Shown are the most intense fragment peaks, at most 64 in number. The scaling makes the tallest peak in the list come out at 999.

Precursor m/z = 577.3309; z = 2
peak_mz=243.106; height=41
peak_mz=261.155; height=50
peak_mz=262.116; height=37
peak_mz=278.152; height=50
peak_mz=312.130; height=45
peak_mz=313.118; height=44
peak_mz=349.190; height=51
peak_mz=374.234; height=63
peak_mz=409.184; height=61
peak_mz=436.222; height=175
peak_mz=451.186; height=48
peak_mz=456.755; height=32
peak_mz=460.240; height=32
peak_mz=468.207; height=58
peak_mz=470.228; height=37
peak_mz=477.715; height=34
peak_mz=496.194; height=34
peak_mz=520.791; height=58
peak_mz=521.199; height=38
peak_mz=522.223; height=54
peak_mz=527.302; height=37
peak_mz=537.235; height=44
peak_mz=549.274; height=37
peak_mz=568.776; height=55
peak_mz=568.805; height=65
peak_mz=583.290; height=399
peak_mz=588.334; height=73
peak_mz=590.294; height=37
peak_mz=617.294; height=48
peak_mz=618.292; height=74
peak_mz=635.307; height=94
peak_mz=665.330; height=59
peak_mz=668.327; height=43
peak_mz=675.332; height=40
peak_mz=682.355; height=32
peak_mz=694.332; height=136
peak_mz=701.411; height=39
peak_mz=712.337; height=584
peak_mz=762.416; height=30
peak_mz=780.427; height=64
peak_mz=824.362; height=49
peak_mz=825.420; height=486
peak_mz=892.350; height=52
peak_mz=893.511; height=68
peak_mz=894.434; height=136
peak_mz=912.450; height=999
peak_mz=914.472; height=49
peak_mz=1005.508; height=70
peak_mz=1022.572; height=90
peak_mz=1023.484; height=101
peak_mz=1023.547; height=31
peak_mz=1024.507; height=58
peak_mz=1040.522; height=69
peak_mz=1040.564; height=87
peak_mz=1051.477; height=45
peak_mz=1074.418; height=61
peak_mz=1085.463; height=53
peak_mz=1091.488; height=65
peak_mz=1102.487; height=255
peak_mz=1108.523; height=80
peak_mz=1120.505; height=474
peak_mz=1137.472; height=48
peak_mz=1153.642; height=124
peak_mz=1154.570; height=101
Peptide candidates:
1) IQT(-18.01)QIDVINK [weak, 40%]
Matched peaks: 261.155 (y2), 374.234 (y3), 588.334 (y5), 701.411 (y6), 456.755 (y8^2+), 1040.564 (y9), 520.791 (y9^2+), 780.427 (b7), 893.511 (b8), 1022.572 (y9-H2O), 1023.547 (y9-NH3), 436.222 (b4-NH3), 762.416 (b7-H2O)

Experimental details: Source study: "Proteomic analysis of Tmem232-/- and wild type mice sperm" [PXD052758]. The biological source of the sample is Mus musculus. The sample: material: sperm from caudal epididymis; time: 8 weeks old; multiplexed genotypes: Tmem232 knockout and wild type. Digestion enzyme: trypsin. The spectra were recorded on timsTOF Pro. The peak lists were processed by MaxQuant, which moves fragments of known charge to their 1+ m/z.